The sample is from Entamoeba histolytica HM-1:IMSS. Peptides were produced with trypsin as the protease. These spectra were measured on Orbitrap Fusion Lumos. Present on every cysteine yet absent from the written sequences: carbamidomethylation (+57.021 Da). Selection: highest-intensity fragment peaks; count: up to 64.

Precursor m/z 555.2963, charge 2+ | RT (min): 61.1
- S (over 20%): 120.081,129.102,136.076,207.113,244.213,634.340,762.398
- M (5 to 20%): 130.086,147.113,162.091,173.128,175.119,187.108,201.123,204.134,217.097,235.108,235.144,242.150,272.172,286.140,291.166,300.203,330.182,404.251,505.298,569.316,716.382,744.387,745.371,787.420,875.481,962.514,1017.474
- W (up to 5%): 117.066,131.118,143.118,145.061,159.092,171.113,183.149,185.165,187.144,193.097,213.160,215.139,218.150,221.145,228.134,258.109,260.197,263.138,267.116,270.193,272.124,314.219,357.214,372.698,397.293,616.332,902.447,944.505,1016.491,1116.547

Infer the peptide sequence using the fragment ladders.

At charge 2+, a precursor m/z of 555.2963 gives a neutral mass of 1108.578 Da.

y ladder, starting at 19.018 for water plus a proton, read from the C-terminus:
y1 147.113: +128.095 = K
y2 204.134: +57.021 = G
y3 291.166: +87.032 = S
y4 404.251: +113.085 = L/I
y5 505.298: +101.047 = T
y6 634.340: +129.042 = E
y7 762.398: +128.058 = Q
y8 875.481: +113.083 = L/I
y9 962.514: +87.033 = S
Step from the final y ion to the whole peptide (MH+): 147.07 = F

Calculated mass 1108.576 Da; matched peptide FSLQETLSGK. Caveat: nothing in these steps tells L from I.

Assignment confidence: 0.99
Explained peaks: y1 +K 147.113; y2 +G 204.134; y3 +S 291.166; y4 +L 404.251; y5 +T 505.298; y6 +E 634.340; y7 +Q 762.398; y8 +L 875.481; y9 +S 962.514; b2 +FS 235.108; y1-H2O 129.102; y1-NH3 130.086; y2-NH3 187.108; y6-H2O 616.332; y7-H2O 744.387; y7-NH3 745.371; y7-H2O++ 372.698; y9-H2O 944.505; b2-H2O 217.097; b3-H2O 330.182; a2 207.113; int. SG-CO 117.066; int. SG 145.061; int. SL-CO 173.128; int. TL-CO 187.144; int. SL 201.123; int. TL 215.139; int. LQ 242.150; int. QE 258.109; immonium F 120.081